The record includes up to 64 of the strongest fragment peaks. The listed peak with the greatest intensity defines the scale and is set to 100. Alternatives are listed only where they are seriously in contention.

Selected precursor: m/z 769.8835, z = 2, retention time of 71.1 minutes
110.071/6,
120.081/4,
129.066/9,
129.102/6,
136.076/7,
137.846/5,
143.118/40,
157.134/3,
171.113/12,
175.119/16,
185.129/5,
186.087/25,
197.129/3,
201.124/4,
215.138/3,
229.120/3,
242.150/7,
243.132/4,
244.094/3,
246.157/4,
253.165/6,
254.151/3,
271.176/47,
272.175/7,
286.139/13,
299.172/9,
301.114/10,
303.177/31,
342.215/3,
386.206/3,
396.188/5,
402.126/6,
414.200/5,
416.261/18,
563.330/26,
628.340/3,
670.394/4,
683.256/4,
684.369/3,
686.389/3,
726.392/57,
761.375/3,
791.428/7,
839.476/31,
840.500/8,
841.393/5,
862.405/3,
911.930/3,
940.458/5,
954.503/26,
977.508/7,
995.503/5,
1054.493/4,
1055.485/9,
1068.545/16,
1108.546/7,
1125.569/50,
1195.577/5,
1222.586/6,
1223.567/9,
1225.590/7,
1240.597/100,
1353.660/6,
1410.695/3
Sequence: GAGIDGNDIYFLGAR
Conf.: 99%
Alternatives: none in contention
Chemical formula: C68H103N19O22
Error: -0.0 ppm
Matched intensity: 79%
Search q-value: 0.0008
Precursor neutral mass: 1537.752 Da
Cleavage: one end was not made by the enzyme
Order not shown by the fragments: G1-A2
Identified fragments:
| m/z | ion |
|---|---|
| 120.081 | immonium F |
| 129.066 | b2 |
| 136.076 | immonium Y |
| 143.118 | int(GI-CO) |
| 171.113 | int(GI) |
| 175.119 | y1 |
| 186.087 | b3 |
| 201.124 | int(ID-CO) |
| 229.120 | int(ID) |
| 242.150 | int(AGI) |
| 246.157 | y2 |
| 271.176 | a4 |
| 286.139 | int(GID) |
| 299.172 | b4 |
| 303.177 | y3 |
| 386.206 | a5 |
| 396.188 | b5-H2O |
| 402.126 | int(DGND) |
| 414.200 | b5 |
| 416.261 | y4 |
| 563.330 | y5 |
| 726.392 | y6 |
| 761.375 | p-NH3++ |
| 839.476 | y7 |
| 954.503 | y8 |
| 1068.545 | y9 |
| 1108.546 | y10-NH3 |
| 1125.569 | y10 |
| 1222.586 | y11-H2O |
| 1223.567 | y11-NH3 |
| 1240.597 | y11 |
| 1410.695 | y13 |

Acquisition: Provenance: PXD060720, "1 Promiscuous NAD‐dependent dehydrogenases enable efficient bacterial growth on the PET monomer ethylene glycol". Derived from Paracoccus denitrificans SD1. Cell pellets lysed in detergent with heat and sonication, reduced (TCEP), alkylated (iodoacetamide), SP3 cleanup and tryptic digest, C18 desalting; nanoLC C18 reversed-phase, Orbitrap, data-independent acquisition. Experimental condition: material: cells. Digest: trypsin. The spectra come from Orbitrap Exploris 480, and fragmentation was by HCD.